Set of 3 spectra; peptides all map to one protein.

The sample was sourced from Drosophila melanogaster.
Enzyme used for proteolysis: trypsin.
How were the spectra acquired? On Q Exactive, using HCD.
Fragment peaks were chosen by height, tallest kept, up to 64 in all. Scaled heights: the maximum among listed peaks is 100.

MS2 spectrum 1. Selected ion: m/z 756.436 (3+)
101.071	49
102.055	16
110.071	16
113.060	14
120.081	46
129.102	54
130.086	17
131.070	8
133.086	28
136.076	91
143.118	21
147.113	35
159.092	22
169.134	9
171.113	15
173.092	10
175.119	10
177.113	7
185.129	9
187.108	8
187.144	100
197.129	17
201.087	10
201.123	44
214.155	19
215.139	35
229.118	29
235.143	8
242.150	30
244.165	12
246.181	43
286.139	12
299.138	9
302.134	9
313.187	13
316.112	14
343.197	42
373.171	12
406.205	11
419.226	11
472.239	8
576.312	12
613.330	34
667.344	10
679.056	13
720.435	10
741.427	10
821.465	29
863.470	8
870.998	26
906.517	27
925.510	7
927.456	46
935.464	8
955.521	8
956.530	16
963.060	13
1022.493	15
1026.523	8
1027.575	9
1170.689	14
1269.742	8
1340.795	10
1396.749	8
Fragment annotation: 147.113 y1; 246.181 y2; 1170.689 y11; 1269.742 y12; 1340.795 y13; 720.435 y14^2; 821.465 y16^2; 870.998 y17^2; 906.517 y18^2; 963.060 y19^2; 215.139 b2; 343.197 b3; 129.102 y1-H2O; 130.086 y1-NH3; 197.129 b2-H2O; 187.144 a2; 242.150 int. VAA; 286.139 int. DVA; 302.134 int. VSD; 313.187 int. QLA; 373.171 int. AVSD; 101.071 Q immonium
Suggested sequence: TIQLAVSDVAVLTRPVAATDVK
How sure: 0.99

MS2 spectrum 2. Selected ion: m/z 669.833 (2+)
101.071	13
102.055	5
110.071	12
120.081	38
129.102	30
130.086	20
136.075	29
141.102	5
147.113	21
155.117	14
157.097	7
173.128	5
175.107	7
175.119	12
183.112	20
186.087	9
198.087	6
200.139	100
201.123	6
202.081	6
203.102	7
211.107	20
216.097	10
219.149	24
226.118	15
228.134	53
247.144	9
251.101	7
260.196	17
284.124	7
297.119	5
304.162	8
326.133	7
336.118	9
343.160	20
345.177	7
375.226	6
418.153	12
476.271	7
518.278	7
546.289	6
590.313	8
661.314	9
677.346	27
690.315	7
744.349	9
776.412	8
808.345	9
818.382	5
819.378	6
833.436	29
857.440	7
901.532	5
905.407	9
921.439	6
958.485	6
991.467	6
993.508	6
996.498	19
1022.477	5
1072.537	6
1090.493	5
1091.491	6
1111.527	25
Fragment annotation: 147.113 y1; 260.196 y2; 375.226 y3; 476.271 y4; 590.313 y5; 677.346 y6; 776.412 y7; 833.436 y8; 996.498 y9; 1111.527 y10; 228.134 b2; 343.160 b3; 129.102 y1-H2O; 130.086 y1-NH3; 211.107 b2-NH3; 326.133 b3-NH3; 200.139 a2; 661.314 p-NH3^2; 157.097 int. GV; 198.087 int. NT-H2O; 202.081 int. SN; 216.097 int. NT; 336.118 int. DYG; 418.153 int. SNTD; 136.075 Y immonium
Suggested sequence: NLDYGVSNTDIK
How sure: 0.99

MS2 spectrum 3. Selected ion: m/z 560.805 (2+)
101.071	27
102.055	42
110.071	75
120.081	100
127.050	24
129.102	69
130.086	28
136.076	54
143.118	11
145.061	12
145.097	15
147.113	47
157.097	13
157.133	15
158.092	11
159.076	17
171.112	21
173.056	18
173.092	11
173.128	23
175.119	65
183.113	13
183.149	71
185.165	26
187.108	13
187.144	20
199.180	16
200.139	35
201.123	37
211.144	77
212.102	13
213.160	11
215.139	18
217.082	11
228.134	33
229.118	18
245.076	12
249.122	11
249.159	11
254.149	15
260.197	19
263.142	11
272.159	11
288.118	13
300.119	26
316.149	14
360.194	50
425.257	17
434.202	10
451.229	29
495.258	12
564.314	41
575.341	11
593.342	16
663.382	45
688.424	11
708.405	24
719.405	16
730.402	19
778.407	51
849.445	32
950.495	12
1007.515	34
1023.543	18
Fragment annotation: 175.119 y1; 451.229 y3; 564.314 y4; 663.382 y5; 778.407 y6; 849.445 y7; 950.495 y8; 1007.515 y9; 171.112 b2; 272.159 b3; 158.092 y1-NH3; 434.202 y3-NH3; 495.258 y9-H2O^2; 254.149 b3-H2O; 143.118 a2; 288.118 int. TAD; 102.055 E immonium; 120.081 F immonium
Suggested sequence: LGTADVIFER
How sure: 0.99

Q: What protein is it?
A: LD24793p (Ref1, Q9V3E7).

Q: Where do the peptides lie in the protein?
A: NLDYGVSNTDIK (115-126), LGTADVIFER (149-158), TIQLAVSDVAVLTRPVAATDVK (180-201).

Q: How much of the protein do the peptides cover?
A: 44 of 266 amino acid residues (17%).